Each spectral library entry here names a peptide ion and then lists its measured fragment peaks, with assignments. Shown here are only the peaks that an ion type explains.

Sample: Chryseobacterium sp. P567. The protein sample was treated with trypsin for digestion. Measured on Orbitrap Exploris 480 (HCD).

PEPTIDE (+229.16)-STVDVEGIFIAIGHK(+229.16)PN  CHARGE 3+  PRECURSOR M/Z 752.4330
110.071 67 H immonium
120.081 100 F immonium
230.113 26 y2
230.170 92 whole tag
455.318 15 K(+229.16)P internal
552.346 24 GHK(+229.16) internal
587.375 15 y3
632.345 37 b4
665.432 10 IGHK(+229.16) internal
724.431 16 y4
731.415 21 b5
781.452 33 y5
894.539 11 y6
917.477 98 b7
965.578 18 y7
1030.561 50 b8
1177.631 30 b9
How sure: 0.99

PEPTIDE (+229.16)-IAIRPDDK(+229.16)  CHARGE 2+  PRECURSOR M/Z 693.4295
230.170 63 whole tag
315.260 10 a1
343.254 17 b1
376.276 70 y1
414.292 17 b2
448.282 10 b6++
491.303 38 y2
505.796 22 b7++
527.376 10 b3
666.451 9 b4-NH3
683.477 16 b4
684.422 21 precursor-H2O++
684.917 100 precursor-NH3++
703.382 30 y4
842.457 6 y5-NH3
895.556 49 b6
993.561 6 b7-NH3
1010.583 63 b7
1043.609 10 y7
How sure: 0.99

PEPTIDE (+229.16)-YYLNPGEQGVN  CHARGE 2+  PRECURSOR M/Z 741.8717
133.061 27 y1
155.081 8 PG internal
158.092 4 QG-CO internal
186.087 7 QG internal
230.170 19 whole tag
284.124 18 PGE internal
285.155 6 QGV internal
393.234 16 b1
412.182 13 PGEQ internal
469.204 9 PGEQG internal
528.301 4 a2
556.296 29 b2
641.386 5 a3
669.380 36 b3
755.427 13 a4
783.422 100 b4
937.496 14 b6
1038.544 8 a7
1066.539 21 b7
1251.621 5 b9
How sure: 0.99

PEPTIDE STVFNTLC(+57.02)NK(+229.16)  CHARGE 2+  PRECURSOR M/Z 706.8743
120.081 24 F immonium
161.092 7 a2
171.076 17 b2-H2O
189.087 19 b2
216.098 9 NT internal
219.149 9 VF-CO internal
230.170 37 whole tag
247.144 4 VF internal
262.118 13 FN internal
270.145 54 b3-H2O
288.155 11 b3
345.156 9 FNT-H2O internal
361.187 4 VFN internal
363.167 9 FNT internal
376.276 37 y1
473.292 4 y2-NH3
490.319 40 y2
633.327 7 y3-NH3
650.349 100 y3
763.433 47 y4
846.473 5 y5-H2O
864.480 36 y5
960.511 6 y6-H2O
961.497 14 y6-NH3
978.523 34 y6
1108.565 8 y7-NH3
1125.592 18 y7
How sure: 0.99